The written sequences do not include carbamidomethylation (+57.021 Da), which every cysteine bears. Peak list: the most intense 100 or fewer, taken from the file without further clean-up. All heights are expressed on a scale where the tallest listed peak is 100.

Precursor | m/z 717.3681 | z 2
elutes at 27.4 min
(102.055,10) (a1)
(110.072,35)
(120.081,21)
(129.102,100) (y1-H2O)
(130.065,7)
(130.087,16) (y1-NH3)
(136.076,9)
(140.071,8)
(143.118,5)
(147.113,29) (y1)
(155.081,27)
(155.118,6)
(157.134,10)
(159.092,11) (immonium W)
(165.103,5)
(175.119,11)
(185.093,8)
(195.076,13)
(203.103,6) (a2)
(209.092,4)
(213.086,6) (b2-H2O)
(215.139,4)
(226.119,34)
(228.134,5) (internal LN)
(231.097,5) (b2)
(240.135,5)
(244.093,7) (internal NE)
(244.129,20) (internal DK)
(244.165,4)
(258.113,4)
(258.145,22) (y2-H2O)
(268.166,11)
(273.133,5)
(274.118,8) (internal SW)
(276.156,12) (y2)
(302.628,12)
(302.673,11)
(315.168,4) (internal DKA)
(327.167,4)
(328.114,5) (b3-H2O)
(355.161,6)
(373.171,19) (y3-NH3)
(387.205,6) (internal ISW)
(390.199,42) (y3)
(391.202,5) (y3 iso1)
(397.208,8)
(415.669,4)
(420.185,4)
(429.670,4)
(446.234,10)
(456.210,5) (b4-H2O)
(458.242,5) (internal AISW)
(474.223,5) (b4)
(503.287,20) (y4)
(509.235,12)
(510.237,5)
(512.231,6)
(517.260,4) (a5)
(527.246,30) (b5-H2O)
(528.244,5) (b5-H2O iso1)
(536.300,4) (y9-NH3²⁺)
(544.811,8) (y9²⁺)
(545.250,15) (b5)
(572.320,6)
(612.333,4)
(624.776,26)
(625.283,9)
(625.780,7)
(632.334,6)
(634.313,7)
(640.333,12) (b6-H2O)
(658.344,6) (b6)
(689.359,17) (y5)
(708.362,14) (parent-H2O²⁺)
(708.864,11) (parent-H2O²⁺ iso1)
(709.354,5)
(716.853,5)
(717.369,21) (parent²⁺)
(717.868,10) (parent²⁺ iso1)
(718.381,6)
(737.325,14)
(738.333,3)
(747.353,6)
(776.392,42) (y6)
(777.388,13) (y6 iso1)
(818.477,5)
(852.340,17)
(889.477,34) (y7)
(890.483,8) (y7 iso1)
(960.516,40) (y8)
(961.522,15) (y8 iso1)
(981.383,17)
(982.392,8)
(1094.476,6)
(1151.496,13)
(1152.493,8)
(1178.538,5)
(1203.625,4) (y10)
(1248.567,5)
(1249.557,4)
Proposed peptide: ETDKAISWLNEK - 99%
Modifications: none
Formula: C63H100N16O22
Theoretical neutral mass: 1432.7198 Da
Intensity explained: 57%
Bonds covered: 10 of 11

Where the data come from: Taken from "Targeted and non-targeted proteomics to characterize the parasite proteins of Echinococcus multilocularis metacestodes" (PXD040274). The material is from Echinococcus multilocularis. Experimental condition: material: metacestode vesicle tissue; method: nanoLC C18, Q Exactive, data-dependent label-free. The protease here was trypsin. Fragmentation was done with HCD.